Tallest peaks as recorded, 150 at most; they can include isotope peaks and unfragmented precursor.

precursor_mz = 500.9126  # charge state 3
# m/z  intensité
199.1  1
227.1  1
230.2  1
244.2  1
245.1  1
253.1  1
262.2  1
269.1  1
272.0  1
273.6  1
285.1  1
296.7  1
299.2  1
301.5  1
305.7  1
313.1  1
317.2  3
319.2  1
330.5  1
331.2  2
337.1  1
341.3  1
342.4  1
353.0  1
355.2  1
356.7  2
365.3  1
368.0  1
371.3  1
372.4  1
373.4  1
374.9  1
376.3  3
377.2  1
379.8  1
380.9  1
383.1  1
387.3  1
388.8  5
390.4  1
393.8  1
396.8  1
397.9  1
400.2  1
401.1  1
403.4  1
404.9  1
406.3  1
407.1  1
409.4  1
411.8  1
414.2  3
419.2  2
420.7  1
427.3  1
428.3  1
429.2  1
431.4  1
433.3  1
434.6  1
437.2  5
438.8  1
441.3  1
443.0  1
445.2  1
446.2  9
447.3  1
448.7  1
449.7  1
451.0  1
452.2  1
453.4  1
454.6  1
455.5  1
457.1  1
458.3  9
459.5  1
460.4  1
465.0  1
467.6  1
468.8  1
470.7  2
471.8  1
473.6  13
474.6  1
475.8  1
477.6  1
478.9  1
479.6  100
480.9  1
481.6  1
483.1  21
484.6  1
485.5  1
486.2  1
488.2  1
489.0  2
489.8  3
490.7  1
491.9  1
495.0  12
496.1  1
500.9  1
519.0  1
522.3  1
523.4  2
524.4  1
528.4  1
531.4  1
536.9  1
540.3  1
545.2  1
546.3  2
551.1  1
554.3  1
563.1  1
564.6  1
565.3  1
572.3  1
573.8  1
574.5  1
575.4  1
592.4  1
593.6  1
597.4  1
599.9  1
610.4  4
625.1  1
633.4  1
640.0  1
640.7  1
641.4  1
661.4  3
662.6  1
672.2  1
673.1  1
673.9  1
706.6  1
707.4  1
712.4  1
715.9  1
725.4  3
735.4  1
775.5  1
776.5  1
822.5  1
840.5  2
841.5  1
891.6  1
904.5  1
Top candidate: [TMT6plex]-M[Oxidation]FHDDSM[Oxidation]K[TMT6plex]
Match probability: 0.99
Modifications: a TMT 6/10/11-plex tag on the N-terminus, oxidation on M1, oxidation on M7 and a TMT 6/10/11-plex tag on K8; Protein match: Chromatin assembly factor 1 subunit B (CHAF1B, Q13112); Position in protein: 227-234; Organism: Homo sapiens
Identified fragments: 331.2 b3 2+, 376.3 y1, 377.2 y1 isotope, 388.8 b4 2+, 437.2 b5-H2O 2+, 446.2 b5 2+, 495.0 parent-H2O 3+, 523.4 y2, 610.4 y3, 661.4 b3, 662.6 b3 isotope, 725.4 y4

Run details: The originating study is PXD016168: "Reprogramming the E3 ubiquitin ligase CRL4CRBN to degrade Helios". The biological material was derived from Homo sapiens. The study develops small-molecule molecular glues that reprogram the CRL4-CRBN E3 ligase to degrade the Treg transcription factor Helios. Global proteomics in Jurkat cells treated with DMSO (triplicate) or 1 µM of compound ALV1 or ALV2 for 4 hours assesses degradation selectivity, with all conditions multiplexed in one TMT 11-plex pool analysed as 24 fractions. Sample details: run type: fraction series; strain: Jurkat; material: cells; health: T-cell acute lymphoblastic leukemia cell line; time: 4 hours; tmt channels: vehicle (DMSO) x3, ALV1 1 µM, ALV2 1 µM; fraction: 18. Digested with trypsin. Recorded with CID fragmentation (instrument: Orbitrap Fusion Lumos). Expect fragment mass errors of up to 0.5 m/z.